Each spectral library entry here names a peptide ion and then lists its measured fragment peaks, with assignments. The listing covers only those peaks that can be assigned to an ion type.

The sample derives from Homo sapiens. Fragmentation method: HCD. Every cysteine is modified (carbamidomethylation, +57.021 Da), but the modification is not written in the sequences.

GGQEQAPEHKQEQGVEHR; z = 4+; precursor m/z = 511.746
```text
101.07(735) <imm. Q>
110.07(444) <imm. H>
115.05(694) <b2>
175.12(468) <y1>
243.11(283) <b3>
312.18(496) <y2>
364.16(92) <internal PEH>
441.22(332) <y3>
491.91(726) <y12+++>
492.25(780) <y12+++ isotope>
515.59(433) <y13+++>
555.78(96) <y9++>
597.31(575) <y5>
615.81(110) <y10-NH3++>
624.32(454) <y10++>
688.84(128) <y11++>
725.36(111) <y6>
728.36(95) <y12-H2O++>
728.84(102) <y12-NH3++>
737.36(999) <y12++>
772.88(295) <y13++>
854.41(141) <y7>
965.43(85) <y8-NH3>
982.48(138) <y8>
```
ID confidence: high

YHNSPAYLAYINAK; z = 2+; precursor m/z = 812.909
```text
110.07(312) <imm. H>
129.10(367) <y1-H2O>
130.09(102) <y1-NH3>
136.08(345) <imm. Y>
141.10(36) <internal PA-CO>
147.11(154) <y1>
169.10(41) <internal PA>
200.14(52) <y2-H2O>
218.15(99) <y2>
228.13(50) <internal IN>
252.11(87) <internal HN>
273.13(187) <a2>
301.13(999) <b2>
315.17(76) <y3-NH3>
332.16(46) <internal PAY>
332.19(186) <y3>
339.14(40) <internal HNS>
348.19(38) <internal AYL>
397.16(52) <b3-H2O>
415.17(188) <b3>
502.20(111) <b4>
516.28(58) <internal PAYLA>
608.34(106) <y5>
731.38(65) <y13++>
792.46(75) <y7>
833.35(38) <b7>
928.44(52) <b8-H2O>
929.43(62) <b8-H2O isotope>
946.44(39) <b8>
1017.48(97) <b9>
1123.61(160) <y10>
1210.64(85) <y11>
1324.69(106) <y12>
1325.69(111) <y12 isotope>
```
ID confidence: high

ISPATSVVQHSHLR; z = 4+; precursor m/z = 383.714
```text
110.07(93) <imm. H>
141.10(180) <internal PA-CO>
157.10(113) <internal SP-CO>
159.11(88) <internal SV-CO>
169.10(194) <internal PA>
173.13(391) <a2>
175.12(91) <y1>
185.09(79) <internal SP>
187.11(49) <internal SV>
201.12(345) <b2>
228.13(86) <internal VQ>
252.13(187) <internal PAT-H2O>
256.13(67) <internal SPA>
270.15(174) <internal PAT>
280.17(52) <b3-H2O>
288.20(55) <y2>
292.83(105) <y7+++>
316.18(67) <y5-H2O++>
325.18(234) <y5++>
333.69(245) <y12++++>
333.94(159) <y12++++ isotope>
354.86(67) <y9+++>
357.18(93) <internal SPAT>
369.21(94) <b4>
380.20(312) <y6-H2O++>
380.70(391) <y6-NH3++>
389.21(174) <y6++>
425.26(118) <y3>
430.24(74) <y7-NH3++>
438.74(939) <y7++>
444.58(999) <y12+++>
452.25(74) <b5-H2O>
456.25(66) <internal PATSV>
473.59(153) <y13+++>
473.92(207) <y13+++ isotope>
488.28(388) <y8++>
512.29(316) <y4>
522.79(68) <y9-H2O++>
531.80(504) <y9++>
539.28(125) <b6-H2O>
557.29(56) <b6>
573.31(66) <y10-H2O++>
582.32(587) <y10++>
608.83(101) <y11-H2O++>
617.84(463) <y11++>
649.35(427) <y5>
777.41(163) <y6>
876.48(81) <y7>
```
ID confidence: high

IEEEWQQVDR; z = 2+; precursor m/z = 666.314
```text
102.06(169) <imm. E>
159.09(293) <imm. W>
175.12(424) <y1>
215.14(955) <a2>
231.10(111) <internal EE-CO>
241.08(119) <internal EE-H2O>
243.13(904) <b2>
259.09(253) <internal EE>
290.15(251) <y2>
315.15(95) <internal WQ>
372.18(179) <b3>
388.13(99) <internal EEE>
389.21(209) <y3>
500.25(44) <y4-NH3>
517.28(430) <y4>
627.32(91) <y5-H2O>
628.30(205) <y5-NH3>
645.33(495) <y5>
831.41(729) <y6>
942.44(40) <y7-H2O>
960.45(416) <y7>
1071.48(117) <y8-H2O>
1089.49(999) <y8>
1200.52(97) <y9-H2O>
1218.54(380) <y9>
```
ID confidence: high

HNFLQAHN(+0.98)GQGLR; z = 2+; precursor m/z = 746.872
```text
101.07(45) <imm. Q>
110.07(999) <imm. H>
120.08(389) <imm. F>
175.12(188) <y1>
235.08(166) <b2-NH3>
252.11(506) <b2>
381.17(264) <b3-H2O>
399.18(200) <b3>
530.30(420) <y5>
640.31(42) <b5>
645.33(92) <y6>
678.34(111) <y12++>
694.32(48) <b6-NH3>
737.87(93) <prec-H2O++>
782.38(175) <y7>
853.42(184) <y8>
946.43(120) <b8-NH3>
964.44(107) <y9-NH3>
981.49(162) <y9>
1094.56(170) <y10>
1241.63(250) <y11>
1355.66(111) <y12>
```
ID confidence: high